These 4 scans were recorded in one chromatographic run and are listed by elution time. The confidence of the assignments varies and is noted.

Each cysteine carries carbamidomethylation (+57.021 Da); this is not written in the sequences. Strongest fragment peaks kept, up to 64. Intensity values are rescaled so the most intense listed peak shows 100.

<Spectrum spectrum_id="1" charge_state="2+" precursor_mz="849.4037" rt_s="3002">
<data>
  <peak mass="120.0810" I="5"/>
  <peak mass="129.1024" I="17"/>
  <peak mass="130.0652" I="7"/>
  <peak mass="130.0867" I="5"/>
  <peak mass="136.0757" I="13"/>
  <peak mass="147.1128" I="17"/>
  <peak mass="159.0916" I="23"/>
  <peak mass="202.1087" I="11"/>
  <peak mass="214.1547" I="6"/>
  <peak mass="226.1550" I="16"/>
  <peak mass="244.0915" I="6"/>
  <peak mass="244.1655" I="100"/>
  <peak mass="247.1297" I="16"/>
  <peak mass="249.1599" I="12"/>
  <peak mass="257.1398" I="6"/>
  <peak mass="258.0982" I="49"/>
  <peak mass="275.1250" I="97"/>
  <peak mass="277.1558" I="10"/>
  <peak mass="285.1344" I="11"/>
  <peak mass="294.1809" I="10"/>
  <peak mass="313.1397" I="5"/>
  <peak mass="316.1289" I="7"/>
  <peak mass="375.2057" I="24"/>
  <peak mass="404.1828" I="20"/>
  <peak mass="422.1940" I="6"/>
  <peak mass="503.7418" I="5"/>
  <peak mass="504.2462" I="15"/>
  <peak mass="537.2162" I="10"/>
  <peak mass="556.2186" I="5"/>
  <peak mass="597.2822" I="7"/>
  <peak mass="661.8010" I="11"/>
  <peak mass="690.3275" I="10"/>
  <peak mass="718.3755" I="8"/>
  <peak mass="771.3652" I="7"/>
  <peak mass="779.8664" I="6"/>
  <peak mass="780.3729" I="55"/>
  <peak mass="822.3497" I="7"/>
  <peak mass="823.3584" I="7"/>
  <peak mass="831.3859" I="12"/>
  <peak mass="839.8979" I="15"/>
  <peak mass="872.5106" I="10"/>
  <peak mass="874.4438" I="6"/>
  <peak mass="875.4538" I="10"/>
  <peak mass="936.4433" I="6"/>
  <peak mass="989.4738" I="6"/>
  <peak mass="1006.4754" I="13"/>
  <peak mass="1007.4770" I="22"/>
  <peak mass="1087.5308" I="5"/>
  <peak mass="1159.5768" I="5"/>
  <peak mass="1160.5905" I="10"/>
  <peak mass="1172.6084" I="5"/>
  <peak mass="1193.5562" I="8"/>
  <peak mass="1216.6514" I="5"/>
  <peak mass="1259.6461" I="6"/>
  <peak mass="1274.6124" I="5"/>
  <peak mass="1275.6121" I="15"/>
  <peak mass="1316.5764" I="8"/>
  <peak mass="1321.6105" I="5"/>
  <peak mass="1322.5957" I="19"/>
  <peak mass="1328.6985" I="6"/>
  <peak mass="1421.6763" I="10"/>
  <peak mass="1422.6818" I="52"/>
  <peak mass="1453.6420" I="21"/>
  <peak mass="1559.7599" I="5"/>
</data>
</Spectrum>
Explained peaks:
147.1128 y1
244.1655 y2
375.2057 y3
504.2462 y4
690.3275 y5
874.4438 y7
989.4738 y8
1159.5768 y10
1274.6124 y11
1421.6763 y12
779.8664 y13++
275.1250 b2
422.1940 b3
537.2162 b4
822.3497 b7
1006.4754 b9
503.7418 b9++
1321.6105 b11
129.1024 y1-H2O
130.0867 y1-NH3
226.1550 y2-H2O
771.3652 y13-NH3++
404.1828 b3-H2O
247.1297 a2
839.8979 parent-NH3++
257.1398 internal HF-CO
285.1344 internal HF
316.1289 internal WE
120.0810 immonium F
159.0916 immonium W
780.3729 y13++ 13C
823.3584 b7 13C
875.4538 y7 13C
1007.4770 b9 13C
1275.6121 y11 13C
1422.6818 y12 13C
Matches: {"HHFDGIDLAWEMPK at M+2": 0.99}
Theoretical neutral mass: 1694.7875 Da; Matched intensity: 70%

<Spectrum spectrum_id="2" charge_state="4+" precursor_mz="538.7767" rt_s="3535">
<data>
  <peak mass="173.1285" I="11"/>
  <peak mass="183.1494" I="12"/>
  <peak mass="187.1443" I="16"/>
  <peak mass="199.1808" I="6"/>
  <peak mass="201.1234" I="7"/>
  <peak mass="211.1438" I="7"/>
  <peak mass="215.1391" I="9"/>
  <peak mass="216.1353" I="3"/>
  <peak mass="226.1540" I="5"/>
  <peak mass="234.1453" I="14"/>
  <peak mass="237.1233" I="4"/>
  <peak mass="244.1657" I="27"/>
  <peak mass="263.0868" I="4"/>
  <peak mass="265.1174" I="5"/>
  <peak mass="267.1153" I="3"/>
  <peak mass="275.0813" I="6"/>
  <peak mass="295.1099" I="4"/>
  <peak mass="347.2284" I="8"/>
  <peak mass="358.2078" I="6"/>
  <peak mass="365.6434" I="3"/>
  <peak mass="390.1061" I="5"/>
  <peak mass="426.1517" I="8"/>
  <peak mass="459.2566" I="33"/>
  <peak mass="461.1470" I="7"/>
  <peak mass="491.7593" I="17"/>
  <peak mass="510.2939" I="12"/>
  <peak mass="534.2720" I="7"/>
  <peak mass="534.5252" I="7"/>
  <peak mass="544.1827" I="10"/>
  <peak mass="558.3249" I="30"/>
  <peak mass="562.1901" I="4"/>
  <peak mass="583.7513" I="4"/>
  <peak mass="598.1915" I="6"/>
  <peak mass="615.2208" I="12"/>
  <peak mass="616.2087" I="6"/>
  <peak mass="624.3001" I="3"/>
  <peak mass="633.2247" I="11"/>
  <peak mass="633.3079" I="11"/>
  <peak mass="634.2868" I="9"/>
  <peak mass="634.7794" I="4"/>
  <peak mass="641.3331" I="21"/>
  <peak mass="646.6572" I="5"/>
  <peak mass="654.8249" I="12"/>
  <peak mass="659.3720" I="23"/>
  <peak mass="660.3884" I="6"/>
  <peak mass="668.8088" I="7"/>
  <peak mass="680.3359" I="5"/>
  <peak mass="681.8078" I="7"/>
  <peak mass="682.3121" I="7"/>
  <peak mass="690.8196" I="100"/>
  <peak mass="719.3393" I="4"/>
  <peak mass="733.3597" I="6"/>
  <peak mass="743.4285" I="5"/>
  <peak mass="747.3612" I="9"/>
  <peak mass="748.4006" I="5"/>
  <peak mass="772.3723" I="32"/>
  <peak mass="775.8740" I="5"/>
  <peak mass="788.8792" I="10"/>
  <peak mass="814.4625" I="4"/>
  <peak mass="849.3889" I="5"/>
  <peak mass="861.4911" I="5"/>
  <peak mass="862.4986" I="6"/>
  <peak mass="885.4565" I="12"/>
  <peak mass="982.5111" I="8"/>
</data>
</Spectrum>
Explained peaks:
244.1657 y2
358.2078 y3
459.2566 y4
558.3249 y5
659.3720 y6
215.1391 b2
226.1540 y2-H2O
187.1443 a2
534.2720 parent-H2O++++
534.5252 parent-H2O++++ 13C
Matches: {"ITANTTIQIVGDDLTVTNPK with a calcium ion in place of two protons (+37.947 Da) (unlocalised)": 0.40, "another sequence or form": 0.60}

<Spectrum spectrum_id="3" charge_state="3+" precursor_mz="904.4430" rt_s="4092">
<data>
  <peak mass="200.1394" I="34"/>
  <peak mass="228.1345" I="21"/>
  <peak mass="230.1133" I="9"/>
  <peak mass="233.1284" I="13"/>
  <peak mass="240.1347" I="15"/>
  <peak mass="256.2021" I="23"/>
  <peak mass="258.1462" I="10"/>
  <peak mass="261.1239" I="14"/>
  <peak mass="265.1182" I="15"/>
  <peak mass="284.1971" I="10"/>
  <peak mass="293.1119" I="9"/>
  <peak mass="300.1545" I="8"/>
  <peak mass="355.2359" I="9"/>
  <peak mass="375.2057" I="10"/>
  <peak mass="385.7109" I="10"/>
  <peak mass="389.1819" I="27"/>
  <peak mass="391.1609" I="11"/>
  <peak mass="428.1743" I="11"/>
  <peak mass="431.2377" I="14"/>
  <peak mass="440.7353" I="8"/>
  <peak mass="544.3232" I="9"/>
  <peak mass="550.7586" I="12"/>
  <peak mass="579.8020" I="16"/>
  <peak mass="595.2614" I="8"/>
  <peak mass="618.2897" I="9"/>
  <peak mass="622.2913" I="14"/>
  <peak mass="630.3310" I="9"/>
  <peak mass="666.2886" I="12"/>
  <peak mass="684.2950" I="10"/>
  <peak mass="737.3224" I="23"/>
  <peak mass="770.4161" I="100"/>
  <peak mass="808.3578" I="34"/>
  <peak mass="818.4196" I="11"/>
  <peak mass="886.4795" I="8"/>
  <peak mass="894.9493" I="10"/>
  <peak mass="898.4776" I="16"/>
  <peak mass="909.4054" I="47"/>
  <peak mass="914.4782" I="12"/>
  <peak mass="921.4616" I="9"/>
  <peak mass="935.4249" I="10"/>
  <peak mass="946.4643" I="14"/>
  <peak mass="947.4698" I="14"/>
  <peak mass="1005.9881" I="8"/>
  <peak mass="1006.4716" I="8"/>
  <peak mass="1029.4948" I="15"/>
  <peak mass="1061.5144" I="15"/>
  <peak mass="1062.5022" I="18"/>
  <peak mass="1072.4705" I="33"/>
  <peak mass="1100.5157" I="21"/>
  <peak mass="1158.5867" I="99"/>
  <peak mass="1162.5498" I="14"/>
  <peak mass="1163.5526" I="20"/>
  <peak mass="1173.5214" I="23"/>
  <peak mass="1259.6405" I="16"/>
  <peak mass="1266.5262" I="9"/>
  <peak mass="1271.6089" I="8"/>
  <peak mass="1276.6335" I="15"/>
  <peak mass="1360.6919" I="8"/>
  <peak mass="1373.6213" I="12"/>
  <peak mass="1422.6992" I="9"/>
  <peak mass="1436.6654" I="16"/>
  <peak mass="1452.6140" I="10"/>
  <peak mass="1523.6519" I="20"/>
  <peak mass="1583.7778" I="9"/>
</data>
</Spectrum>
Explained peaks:
431.2377 y4
544.3232 y5
770.4161 y7
385.7109 y7++
898.4776 y8
1158.5867 y10
579.8020 y10++
1259.6405 y11
630.3310 y11++
1422.6992 y12
228.1345 b2
375.2057 b3
618.2897 b5
440.7353 y8-H2O++
200.1394 a2
389.1819 internal WTT
391.1609 internal FEN
Matches: {"NIFENPGWTTQYTPYQPEIAQGR at M+1": 0.90}
Theoretical neutral mass: 2709.2823 Da; Matched intensity: 38%

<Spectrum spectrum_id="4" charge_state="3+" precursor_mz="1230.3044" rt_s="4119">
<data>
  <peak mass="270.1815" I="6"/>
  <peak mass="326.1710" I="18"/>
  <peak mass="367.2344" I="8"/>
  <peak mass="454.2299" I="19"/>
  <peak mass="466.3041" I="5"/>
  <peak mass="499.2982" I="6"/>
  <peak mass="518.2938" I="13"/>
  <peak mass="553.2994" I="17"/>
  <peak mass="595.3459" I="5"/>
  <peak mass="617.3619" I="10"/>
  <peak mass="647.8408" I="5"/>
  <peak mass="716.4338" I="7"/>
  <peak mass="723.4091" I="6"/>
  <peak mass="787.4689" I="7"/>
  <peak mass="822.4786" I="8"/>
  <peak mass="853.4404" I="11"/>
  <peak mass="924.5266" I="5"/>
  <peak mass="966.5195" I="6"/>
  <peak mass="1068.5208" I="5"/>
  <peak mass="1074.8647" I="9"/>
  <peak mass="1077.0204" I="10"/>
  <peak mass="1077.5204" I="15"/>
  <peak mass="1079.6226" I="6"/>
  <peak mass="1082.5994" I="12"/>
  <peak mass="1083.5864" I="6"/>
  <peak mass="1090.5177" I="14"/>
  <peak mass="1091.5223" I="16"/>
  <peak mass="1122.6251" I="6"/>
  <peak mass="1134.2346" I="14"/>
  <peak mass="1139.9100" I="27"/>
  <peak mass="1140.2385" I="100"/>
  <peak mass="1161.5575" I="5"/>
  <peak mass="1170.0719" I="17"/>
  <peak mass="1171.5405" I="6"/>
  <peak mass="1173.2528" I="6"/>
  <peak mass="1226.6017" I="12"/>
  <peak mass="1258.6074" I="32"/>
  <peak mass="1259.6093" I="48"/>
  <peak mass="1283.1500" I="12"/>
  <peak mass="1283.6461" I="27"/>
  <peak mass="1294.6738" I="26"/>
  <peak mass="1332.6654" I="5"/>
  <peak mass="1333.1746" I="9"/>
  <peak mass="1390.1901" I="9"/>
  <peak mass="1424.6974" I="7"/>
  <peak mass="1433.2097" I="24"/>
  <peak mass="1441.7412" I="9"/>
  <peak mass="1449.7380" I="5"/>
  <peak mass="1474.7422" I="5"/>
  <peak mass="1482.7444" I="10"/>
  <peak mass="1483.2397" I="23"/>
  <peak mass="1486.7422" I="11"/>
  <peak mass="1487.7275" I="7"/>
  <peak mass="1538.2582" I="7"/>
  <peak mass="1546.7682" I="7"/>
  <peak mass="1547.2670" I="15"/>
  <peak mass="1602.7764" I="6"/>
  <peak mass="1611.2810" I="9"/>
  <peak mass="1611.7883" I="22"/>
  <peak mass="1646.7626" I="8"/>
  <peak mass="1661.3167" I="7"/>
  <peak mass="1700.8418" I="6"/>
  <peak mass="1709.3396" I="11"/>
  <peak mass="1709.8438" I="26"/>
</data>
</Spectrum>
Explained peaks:
518.2938 y5
617.3619 y6
716.4338 y7
787.4689 y8
924.5266 y9
1082.5994 y11
1294.6738 y13
647.8408 y13++
1441.7412 y14
1077.0204 y21++
1170.0719 y22++
1226.6017 y23++
1283.1500 y24++
1332.6654 y25++
1433.2097 y27++
1482.7444 y28++
1546.7682 y29++
1611.2810 y30++
1709.3396 y32++
1139.9100 y32+++
270.1815 b3
367.2344 b4
466.3041 b5
595.3459 b6
723.4091 b7
822.4786 b8
1122.6251 b11
1424.6974 y14-NH3
1068.5208 y21-NH3++
1161.5575 y22-NH3++
1538.2582 y29-NH3++
1602.7764 y30-NH3++
1700.8418 y32-NH3++
326.1710 internal PVE
454.2299 internal PVEQ
553.2994 internal PVEQV
1077.5204 y21++ 13C
1140.2385 y32+++ 13C
1283.6461 y24++ 13C
1333.1746 y25++ 13C
1483.2397 y28++ 13C
1547.2670 y29++ 13C
1611.7883 y30++ 13C
1709.8438 y32++ 13C
Matches: {"IGVPVEQVSNVIIWGNHSSTQFPDASHAVVNLSGK at M+2": 0.75, "IGVPVEQVSN[Deamidated]VIIWGNHSSTQFPDASHAVVNLSGK at M+1": 0.20}
Either deamidation, or the instrument picked a heavier isotope.

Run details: The sample was obtained from Psylliodes chrysocephalus. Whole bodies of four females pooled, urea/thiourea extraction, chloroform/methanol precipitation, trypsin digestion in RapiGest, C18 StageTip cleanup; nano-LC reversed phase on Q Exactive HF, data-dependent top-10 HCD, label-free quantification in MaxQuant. Sample details: material: whole body, adult females (pool of 4). For digestion, trypsin was used. Fragmentation | HCD.